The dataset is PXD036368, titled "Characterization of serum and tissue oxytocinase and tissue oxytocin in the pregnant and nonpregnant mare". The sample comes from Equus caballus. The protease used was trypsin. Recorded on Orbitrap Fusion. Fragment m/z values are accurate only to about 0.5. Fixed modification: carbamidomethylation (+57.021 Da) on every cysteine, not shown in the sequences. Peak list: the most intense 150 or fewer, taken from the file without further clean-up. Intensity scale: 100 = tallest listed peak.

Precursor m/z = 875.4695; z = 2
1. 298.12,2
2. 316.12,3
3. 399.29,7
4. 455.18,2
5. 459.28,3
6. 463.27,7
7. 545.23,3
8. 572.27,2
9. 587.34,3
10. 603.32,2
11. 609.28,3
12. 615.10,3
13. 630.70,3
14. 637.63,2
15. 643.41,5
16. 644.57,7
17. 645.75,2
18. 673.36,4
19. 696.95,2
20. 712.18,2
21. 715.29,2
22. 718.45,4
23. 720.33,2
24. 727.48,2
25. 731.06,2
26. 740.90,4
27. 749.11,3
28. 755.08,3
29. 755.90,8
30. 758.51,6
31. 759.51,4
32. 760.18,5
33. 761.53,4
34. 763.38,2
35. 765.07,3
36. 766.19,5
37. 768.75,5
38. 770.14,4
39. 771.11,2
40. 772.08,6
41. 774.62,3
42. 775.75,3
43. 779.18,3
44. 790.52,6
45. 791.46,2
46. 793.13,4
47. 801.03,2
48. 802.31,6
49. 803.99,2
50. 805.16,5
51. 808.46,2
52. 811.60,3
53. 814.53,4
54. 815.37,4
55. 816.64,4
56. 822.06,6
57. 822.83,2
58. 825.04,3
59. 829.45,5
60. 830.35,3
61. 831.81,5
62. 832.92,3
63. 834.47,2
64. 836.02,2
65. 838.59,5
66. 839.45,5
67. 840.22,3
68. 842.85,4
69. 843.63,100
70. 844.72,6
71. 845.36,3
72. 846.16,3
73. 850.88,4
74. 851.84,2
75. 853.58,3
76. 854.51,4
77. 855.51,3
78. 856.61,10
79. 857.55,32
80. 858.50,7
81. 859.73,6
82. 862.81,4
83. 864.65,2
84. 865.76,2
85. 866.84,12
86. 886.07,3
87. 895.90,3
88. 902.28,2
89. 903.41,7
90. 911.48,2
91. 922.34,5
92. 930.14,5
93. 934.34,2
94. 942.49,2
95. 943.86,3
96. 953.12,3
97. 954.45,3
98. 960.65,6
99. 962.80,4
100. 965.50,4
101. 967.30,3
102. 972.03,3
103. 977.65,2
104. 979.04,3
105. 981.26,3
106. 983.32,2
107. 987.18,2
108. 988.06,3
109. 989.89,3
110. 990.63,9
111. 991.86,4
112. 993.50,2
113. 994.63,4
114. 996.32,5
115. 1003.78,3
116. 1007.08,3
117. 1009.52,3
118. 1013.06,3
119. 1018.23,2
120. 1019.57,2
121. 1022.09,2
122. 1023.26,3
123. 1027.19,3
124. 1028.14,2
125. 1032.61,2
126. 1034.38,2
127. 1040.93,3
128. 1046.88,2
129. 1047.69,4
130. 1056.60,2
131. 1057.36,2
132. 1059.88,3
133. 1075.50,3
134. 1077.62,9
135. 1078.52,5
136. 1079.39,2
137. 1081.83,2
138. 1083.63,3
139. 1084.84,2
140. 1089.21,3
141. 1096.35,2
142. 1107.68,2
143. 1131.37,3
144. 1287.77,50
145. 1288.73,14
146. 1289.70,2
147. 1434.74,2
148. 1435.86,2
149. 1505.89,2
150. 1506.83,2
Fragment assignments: 643.41: y6, 790.52: y7, 990.63: y9, 1077.62: y10, 1287.77: y12, 1505.89: y14, 316.12: b3, 463.27: b4, 673.36: b6, 1107.68: b10, 298.12: b3-H2O, 829.45: b8-H2O, 942.49: b9-H2O, 866.84: parent-H2O++, 791.46: y7 iso1, 830.35: b8-H2O iso1, 1078.52: y10 iso1, 1288.73: y12 iso1, 1506.83: y14 iso1
Peptide: FPAM[Oxidation]PLSSLFANAVLR, probability 95%
Formula: C81H128N20O21S
Calculated monoisotopic mass: 1748.9284 Da
Precursor mass error: -2.2 ppm
Bonds covered: 7 of 15
Neutral mass: 1748.924 Da
Specificity: one end was not made by the enzyme
Residues the ladder does not order: F1-P2, P5-L6, S8-L9, A11-R16